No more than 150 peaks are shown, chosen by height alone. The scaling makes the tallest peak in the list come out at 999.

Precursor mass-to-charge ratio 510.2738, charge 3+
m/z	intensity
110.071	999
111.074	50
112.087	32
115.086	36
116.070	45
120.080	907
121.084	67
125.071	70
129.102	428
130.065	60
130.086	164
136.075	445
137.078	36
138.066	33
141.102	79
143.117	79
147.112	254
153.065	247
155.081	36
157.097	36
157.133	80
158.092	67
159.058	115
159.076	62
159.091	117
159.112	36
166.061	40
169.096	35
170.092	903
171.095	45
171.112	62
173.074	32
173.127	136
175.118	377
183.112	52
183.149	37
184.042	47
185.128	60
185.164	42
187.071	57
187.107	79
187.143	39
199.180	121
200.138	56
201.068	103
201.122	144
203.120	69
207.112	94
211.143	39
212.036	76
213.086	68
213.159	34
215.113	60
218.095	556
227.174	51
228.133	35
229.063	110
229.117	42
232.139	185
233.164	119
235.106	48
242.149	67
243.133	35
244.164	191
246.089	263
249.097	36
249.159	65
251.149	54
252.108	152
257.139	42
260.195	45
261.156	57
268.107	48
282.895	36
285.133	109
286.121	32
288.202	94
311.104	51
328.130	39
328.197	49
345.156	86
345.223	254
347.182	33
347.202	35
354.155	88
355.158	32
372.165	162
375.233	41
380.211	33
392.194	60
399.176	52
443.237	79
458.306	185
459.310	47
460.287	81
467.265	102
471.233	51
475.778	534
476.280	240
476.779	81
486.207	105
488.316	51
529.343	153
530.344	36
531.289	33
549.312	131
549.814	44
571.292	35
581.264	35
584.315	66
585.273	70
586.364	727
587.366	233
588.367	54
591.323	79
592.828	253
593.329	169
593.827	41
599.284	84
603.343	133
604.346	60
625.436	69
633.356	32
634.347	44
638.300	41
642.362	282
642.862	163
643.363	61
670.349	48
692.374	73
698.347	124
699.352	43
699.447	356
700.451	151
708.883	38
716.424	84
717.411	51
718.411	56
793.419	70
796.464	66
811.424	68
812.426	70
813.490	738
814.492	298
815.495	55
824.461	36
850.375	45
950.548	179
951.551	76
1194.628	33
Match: NMVSFHNLGALLGR - secure
Modifications: none; Precursor mass error: +1.0 ppm; Matched intensity: 62%; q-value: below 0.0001; Protein match: Maestro heat-like repeat family member 1 (mroh1, A0A671WT89); Position in protein: 967-980; Species: Sparus aurata; Residues whose order the peaks leave open: N1-M2
Interpreted peaks:
110.071	immonium H
111.074	immonium H M+1
112.087	immonium R-17
120.080	immonium F
121.084	immonium F M+1
143.117	internal-LG-28
157.133	internal-AL-28
158.092	y1-17
159.112	internal-VS-28
169.096	internal-VS-18
171.112	internal-LG
175.118	y1
185.128	internal-AL
187.107	internal-VS
199.180	internal-LL-28
200.138	internal-NL-28
207.112	internal-SF-28
215.113	y2-17
218.095	a2
227.174	internal-LL
228.133	internal-NL
229.063	b2-17
232.139	y2
235.106	internal-SF
242.149	internal-LGA
246.089	b2
252.108	internal-HN
257.139	internal-FH-28
285.133	internal-FH
328.130	b3-17
328.197	y3-17
345.156	b3
345.223	y3
354.155	internal-SFH-18
355.158	internal-SFH-18 M+1
372.165	internal-SFH
399.176	internal-FHN
458.306	y4
459.310	y4 M+1
467.265	y9-17^2
471.233	internal-VSFH
475.778	y9^2
476.280	y9^2 M+1
476.779	y9^2 M+2
486.207	internal-SFHN
529.343	y5
530.344	y5 M+1
549.312	y10^2
549.814	y10^2 M+1
584.315	y11-17^2
586.364	y6
587.366	y6 M+1
588.367	y6 M+2
592.828	y11^2
593.329	y11^2 M+1
593.827	y11^2 M+2
633.356	y12-18^2
642.362	y12^2
642.862	y12^2 M+1
643.363	y12^2 M+2
699.447	y7
700.451	y7 M+1
796.464	y8-17
813.490	y8
814.492	y8 M+1
815.495	y8 M+2
950.548	y9
951.551	y9 M+1

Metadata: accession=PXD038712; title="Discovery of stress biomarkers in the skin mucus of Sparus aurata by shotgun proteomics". Material from Sparus aurata was analysed. Experimental condition: material: skin mucus; treatment: hypoxia. Protein digestion was performed with trypsin. The experiment used Q Exactive as its mass spectrometer.